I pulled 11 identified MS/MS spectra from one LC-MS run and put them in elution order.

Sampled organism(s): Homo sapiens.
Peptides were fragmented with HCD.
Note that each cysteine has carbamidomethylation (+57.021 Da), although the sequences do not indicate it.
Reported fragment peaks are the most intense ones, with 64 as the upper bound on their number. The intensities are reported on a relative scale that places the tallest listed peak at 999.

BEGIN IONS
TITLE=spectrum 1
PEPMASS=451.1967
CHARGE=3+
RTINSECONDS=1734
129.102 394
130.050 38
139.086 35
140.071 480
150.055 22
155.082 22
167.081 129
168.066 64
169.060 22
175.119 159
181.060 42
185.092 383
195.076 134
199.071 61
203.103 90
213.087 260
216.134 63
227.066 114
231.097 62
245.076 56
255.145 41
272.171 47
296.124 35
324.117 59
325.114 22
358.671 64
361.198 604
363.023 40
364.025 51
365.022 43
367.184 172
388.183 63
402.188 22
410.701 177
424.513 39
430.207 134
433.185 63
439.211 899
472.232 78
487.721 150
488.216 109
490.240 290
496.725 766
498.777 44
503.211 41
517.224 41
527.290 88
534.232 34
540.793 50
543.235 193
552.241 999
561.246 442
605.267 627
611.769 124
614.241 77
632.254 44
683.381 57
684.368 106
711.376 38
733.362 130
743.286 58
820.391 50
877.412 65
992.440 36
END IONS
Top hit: ETEDGSKDEWR (high, 99%)
What each peak is: 175.119 [y1], 203.103 [a2], 213.087 [b2-H2O], 216.134 [internal SK], 227.066 [internal ED-H2O], 231.097 [b2], 245.076 [internal ED], 358.671 [y5-NH3(2+)], 361.198 [y2], 367.184 [y5(2+)], 388.183 [internal DGSK], 402.188 [y6-NH3(2+)], 410.701 [y6(2+)], 430.207 [y7-H2O(2+)], 439.211 [y7(2+)], 472.232 [y3-H2O], 487.721 [y8-H2O(2+)], 488.216 [y8-NH3(2+)], 490.240 [y3], 496.725 [y8(2+)], 552.241 [y9-H2O(2+)], 561.246 [y9(2+)], 605.267 [y4], 611.769 [y10(2+)], 733.362 [y5], 820.391 [y6], 877.412 [y7], 992.440 [y8]

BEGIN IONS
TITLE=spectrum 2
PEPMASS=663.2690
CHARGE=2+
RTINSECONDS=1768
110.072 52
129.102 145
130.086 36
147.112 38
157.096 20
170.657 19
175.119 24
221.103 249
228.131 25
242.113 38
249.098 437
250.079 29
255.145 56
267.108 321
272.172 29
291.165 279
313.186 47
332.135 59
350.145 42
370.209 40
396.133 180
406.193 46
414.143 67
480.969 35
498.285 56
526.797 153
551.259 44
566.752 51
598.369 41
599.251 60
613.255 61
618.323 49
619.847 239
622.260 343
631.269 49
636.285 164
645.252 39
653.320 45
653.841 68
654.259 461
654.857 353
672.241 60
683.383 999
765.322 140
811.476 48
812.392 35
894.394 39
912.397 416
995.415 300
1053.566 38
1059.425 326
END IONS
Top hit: EHM[+15.9949]FETEDGSK (high, 99%)
What each peak is: 110.072 [imm. H], 129.102 [y1-H2O], 130.086 [y1-NH3], 147.112 [y1], 249.098 [b2-H2O], 267.108 [b2], 291.165 [y3], 350.145 [b3-CH4SO], 396.133 [b3-H2O], 406.193 [y4], 414.143 [b3], 631.269 [p-CH4SO(2+)], 636.285 [y6], 654.259 [p-H2O(2+)], 672.241 [b5-H2O], 765.322 [y7], 912.397 [y8], 1059.425 [y9]

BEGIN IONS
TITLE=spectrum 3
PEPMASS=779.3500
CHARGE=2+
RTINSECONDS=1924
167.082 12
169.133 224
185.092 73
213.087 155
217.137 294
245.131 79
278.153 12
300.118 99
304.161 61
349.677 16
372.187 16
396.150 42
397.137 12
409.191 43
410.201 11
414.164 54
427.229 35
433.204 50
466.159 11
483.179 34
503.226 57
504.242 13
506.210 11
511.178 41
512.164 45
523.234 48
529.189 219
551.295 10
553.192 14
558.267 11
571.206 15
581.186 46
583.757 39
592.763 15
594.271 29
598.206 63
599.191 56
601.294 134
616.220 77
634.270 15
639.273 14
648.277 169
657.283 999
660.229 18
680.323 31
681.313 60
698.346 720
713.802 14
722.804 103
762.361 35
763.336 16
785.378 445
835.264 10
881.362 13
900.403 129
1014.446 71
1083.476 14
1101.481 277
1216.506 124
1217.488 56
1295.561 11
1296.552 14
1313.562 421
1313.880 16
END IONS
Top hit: IMPDSNDSPPAERE (high, 99%)
What each peak is: 167.082 [internal SP-H2O], 185.092 [internal SP], 213.087 [internal PD], 217.137 [a2], 245.131 [b2], 300.118 [internal PDS], 304.161 [y2], 414.164 [internal PDSN], 433.204 [y3], 504.242 [y4], 529.189 [internal PDSND], 551.295 [internal PPAER], 601.294 [y5], 616.220 [internal PDSNDS], 648.277 [y12-H2O(2+)], 657.283 [y12(2+)], 698.346 [y6], 713.802 [y13-H2O(2+)], 722.804 [y13(2+)], 785.378 [y7], 900.403 [y8], 1014.446 [y9], 1083.476 [y10-H2O], 1101.481 [y10], 1216.506 [y11], 1313.562 [y12]

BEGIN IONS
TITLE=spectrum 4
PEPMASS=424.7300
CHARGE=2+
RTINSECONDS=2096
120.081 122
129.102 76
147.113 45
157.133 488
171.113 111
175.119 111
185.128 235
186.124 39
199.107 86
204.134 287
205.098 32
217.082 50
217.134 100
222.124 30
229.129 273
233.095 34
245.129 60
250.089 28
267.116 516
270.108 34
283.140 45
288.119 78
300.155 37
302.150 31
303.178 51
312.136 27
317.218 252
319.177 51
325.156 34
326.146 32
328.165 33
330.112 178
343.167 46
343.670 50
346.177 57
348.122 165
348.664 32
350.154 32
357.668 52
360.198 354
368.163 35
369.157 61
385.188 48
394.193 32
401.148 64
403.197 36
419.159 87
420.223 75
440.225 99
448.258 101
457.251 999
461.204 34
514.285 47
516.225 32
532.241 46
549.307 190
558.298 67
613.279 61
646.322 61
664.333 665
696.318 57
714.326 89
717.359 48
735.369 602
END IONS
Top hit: LADTMIGK (high, 99%)
What each peak is: 129.102 [y1-H2O], 147.113 [y1], 157.133 [a2], 185.128 [b2], 186.124 [y2-H2O], 204.134 [y2], 270.108 [internal ADT-H2O], 288.119 [internal ADT], 300.155 [b3], 317.218 [y3], 330.112 [internal DTM-H2O], 346.177 [internal TMI], 348.122 [internal DTM], 419.159 [internal ADTM], 448.258 [y4], 461.204 [internal DTMI], 532.241 [b5], 549.307 [y5], 646.322 [y6-H2O], 664.333 [y6], 717.359 [y7-H2O], 735.369 [y7]

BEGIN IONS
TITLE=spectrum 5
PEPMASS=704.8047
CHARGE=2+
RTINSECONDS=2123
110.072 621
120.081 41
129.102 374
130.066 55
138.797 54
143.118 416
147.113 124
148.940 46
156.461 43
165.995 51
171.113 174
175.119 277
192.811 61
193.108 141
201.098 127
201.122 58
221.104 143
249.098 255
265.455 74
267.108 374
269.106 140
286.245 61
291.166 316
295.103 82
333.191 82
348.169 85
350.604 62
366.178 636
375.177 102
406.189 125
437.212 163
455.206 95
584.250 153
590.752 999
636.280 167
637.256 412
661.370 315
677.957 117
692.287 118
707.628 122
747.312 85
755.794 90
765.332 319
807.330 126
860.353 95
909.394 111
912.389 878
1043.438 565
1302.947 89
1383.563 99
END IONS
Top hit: VEHMFETEDGSK (high, 99%)
What each peak is: 110.072 [imm. H], 120.081 [imm. F], 129.102 [y1-H2O], 147.113 [y1], 201.122 [a2], 249.098 [internal EH-H2O], 267.108 [internal EH], 269.106 [internal HM], 291.166 [y3], 348.169 [b3-H2O], 366.178 [b3], 406.189 [y4], 590.752 [y10(2+)], 636.280 [y6], 747.312 [y7-H2O], 765.332 [y7], 912.389 [y8], 1043.438 [y9]

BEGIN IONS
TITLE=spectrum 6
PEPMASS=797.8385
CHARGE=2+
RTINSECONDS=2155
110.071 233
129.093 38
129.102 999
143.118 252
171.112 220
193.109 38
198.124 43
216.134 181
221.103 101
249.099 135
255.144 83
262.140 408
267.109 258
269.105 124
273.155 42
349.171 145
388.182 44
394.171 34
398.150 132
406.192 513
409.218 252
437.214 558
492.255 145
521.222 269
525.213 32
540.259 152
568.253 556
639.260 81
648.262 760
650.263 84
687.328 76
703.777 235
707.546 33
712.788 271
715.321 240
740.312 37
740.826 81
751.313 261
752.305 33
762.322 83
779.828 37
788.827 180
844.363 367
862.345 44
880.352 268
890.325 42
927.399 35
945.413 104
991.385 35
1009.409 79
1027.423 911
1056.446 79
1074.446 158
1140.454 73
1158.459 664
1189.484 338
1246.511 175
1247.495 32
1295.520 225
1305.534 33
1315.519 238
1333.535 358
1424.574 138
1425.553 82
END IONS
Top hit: AVEHMFETEDGSKD (high, 99%)
What each peak is: 110.071 [imm. H], 143.118 [a2], 171.112 [b2], 198.124 [internal SK-H2O], 216.134 [internal SK], 249.099 [internal EH-H2O], 255.144 [internal GSK-H2O], 262.140 [y2], 267.109 [internal EH], 269.105 [internal HM], 273.155 [internal GSK], 349.171 [y3], 388.182 [y4-H2O], 398.150 [internal EHM], 406.192 [y4], 409.218 [a4], 437.214 [b4], 521.222 [y5], 540.259 [a5], 568.253 [b5], 639.260 [y11-H2O(2+)], 648.262 [y11(2+)], 650.263 [y6], 687.328 [a6], 703.777 [y12-H2O(2+)], 712.788 [y12(2+)], 715.321 [b6], 751.313 [y7], 762.322 [y13(2+)], 788.827 [p-H2O(2+)], 844.363 [b7], 862.345 [y8-H2O], 880.352 [y8], 927.399 [b8-H2O], 945.413 [b8], 1009.409 [y9-H2O], 1027.423 [y9], 1056.446 [b9-H2O], 1074.446 [b9], 1140.454 [y10-H2O], 1158.459 [y10], 1189.484 [b10], 1246.511 [b11], 1295.520 [y11], 1305.534 [a12], 1315.519 [b12-H2O], 1333.535 [b12], 1424.574 [y12]

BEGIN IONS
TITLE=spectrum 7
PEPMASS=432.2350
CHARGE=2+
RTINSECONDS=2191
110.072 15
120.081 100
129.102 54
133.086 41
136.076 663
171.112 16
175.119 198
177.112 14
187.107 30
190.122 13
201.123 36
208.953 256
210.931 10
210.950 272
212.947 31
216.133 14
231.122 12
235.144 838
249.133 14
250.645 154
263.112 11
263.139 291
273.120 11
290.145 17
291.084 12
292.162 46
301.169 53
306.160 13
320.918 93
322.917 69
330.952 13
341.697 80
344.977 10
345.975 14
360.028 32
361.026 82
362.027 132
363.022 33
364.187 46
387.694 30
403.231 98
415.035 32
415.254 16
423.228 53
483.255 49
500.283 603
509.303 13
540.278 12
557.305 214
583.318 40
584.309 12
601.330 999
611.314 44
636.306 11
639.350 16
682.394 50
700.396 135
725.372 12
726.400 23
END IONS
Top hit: YVTPLDR (high, 99%)
What each peak is: 136.076 [imm. Y], 175.119 [y1], 201.123 [internal VT], 235.144 [a2], 250.645 [y4(2+)], 263.139 [b2], 273.120 [y2-NH3], 290.145 [y2], 292.162 [y5-H2O(2+)], 301.169 [y5(2+)], 341.697 [y6-H2O(2+)], 364.187 [b3], 403.231 [y3], 423.228 [p-H2O(2+)], 483.255 [y4-NH3], 500.283 [y4], 583.318 [y5-H2O], 584.309 [y5-NH3], 601.330 [y5], 682.394 [y6-H2O], 700.396 [y6]

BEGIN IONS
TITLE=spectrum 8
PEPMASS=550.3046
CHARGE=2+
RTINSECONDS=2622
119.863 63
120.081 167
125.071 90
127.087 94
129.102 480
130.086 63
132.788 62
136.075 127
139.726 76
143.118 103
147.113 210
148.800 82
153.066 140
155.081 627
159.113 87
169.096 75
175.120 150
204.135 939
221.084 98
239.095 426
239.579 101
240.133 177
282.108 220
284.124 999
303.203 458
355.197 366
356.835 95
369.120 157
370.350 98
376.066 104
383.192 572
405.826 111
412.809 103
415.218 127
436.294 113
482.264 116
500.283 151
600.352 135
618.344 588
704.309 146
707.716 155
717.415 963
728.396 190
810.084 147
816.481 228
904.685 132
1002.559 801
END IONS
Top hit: PGEVVDSLVGK (high, 99%)
What each peak is: 127.087 [a2], 129.102 [y1-H2O], 130.086 [y1-NH3], 147.113 [y1], 155.081 [b2], 204.135 [y2], 284.124 [b3], 303.203 [y3], 355.197 [a4], 383.192 [b4], 415.218 [internal VDSL], 482.264 [b5], 618.344 [y6], 717.415 [y7], 816.481 [y8]

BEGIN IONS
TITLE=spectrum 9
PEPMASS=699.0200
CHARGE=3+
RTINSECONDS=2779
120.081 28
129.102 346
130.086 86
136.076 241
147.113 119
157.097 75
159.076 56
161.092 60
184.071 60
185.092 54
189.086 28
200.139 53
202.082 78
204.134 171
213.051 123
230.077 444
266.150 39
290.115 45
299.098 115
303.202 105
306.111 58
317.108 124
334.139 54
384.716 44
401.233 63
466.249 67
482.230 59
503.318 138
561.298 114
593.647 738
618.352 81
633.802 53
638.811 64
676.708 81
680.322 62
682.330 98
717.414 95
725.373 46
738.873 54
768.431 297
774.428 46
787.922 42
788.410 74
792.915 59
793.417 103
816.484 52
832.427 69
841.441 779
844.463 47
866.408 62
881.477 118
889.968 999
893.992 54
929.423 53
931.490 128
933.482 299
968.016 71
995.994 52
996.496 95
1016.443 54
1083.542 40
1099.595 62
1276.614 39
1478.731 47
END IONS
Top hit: NDSPPAEREPGEVVDSLVGK (fairly high, 90%)
What each peak is: 129.102 [y1-H2O], 130.086 [y1-NH3], 147.113 [y1], 157.097 [internal VG], 185.092 [internal SP], 202.082 [a2], 204.134 [y2], 213.051 [b2-NH3], 230.077 [b2], 266.150 [internal PPA], 299.098 [b3-H2O], 303.202 [y3], 317.108 [b3], 503.318 [y5], 593.647 [y17(3+)], 717.414 [y7], 792.915 [y15(2+)], 793.417 [y15(2+)+i], 816.484 [y8], 832.427 [y16-H2O(2+)], 841.441 [y16(2+)], 889.968 [y17(2+)], 933.482 [y18(2+)], 1099.595 [y11]

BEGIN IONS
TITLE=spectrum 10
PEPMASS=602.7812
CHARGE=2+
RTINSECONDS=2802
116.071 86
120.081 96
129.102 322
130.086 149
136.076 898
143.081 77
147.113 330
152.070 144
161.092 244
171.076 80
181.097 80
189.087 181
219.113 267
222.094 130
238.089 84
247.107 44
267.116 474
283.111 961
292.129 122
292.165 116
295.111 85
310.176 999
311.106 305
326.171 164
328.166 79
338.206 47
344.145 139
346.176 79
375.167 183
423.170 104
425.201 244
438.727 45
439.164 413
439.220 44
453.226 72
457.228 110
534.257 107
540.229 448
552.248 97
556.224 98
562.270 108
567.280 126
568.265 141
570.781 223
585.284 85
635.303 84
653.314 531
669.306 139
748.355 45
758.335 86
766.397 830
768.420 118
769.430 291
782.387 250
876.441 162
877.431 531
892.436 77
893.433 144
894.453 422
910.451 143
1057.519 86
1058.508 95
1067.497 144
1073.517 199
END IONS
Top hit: M[+15.9949]YQLLDDYK (high, 99%)
What each peak is: 129.102 [y1-H2O], 130.086 [y1-NH3], 136.076 [imm. Y], 147.113 [y1], 247.107 [b2-CH4SO], 283.111 [a2], 292.129 [internal YQ], 292.165 [y2-H2O], 310.176 [y2], 311.106 [b2], 344.145 [internal LDD], 375.167 [b3-CH4SO], 425.201 [y3], 438.727 [y7-H2O(2+)], 439.164 [b3], 439.220 [y7-NH3(2+)], 457.228 [internal LLDD], 540.229 [y4], 552.248 [b4], 570.781 [p-CH4SO(2+)], 635.303 [y5-H2O], 653.314 [y5], 766.397 [y6], 876.441 [y7-H2O], 877.431 [y7-NH3], 894.453 [y7], 1057.519 [y8]

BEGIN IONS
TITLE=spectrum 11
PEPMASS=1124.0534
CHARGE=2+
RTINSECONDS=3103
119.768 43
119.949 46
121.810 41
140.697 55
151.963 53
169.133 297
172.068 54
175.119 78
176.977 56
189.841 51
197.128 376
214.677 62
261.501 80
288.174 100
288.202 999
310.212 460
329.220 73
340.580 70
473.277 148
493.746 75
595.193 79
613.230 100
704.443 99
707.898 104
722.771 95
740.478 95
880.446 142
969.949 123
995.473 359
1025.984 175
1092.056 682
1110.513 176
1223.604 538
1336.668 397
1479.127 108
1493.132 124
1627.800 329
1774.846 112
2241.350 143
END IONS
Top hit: PVLYM[+15.9949]YQLLDDYKEGDLR (high, 99%)
What each peak is: 169.133 [a2], 175.119 [y1], 197.128 [b2], 288.202 [y2], 310.212 [b3], 473.277 [b4], 880.446 [y7], 995.473 [y8], 1025.984 [y16(2+)], 1092.056 [p-CH4SO(2+)], 1110.513 [y9], 1223.604 [y10], 1336.668 [y11], 1627.800 [y13], 1774.846 [y14]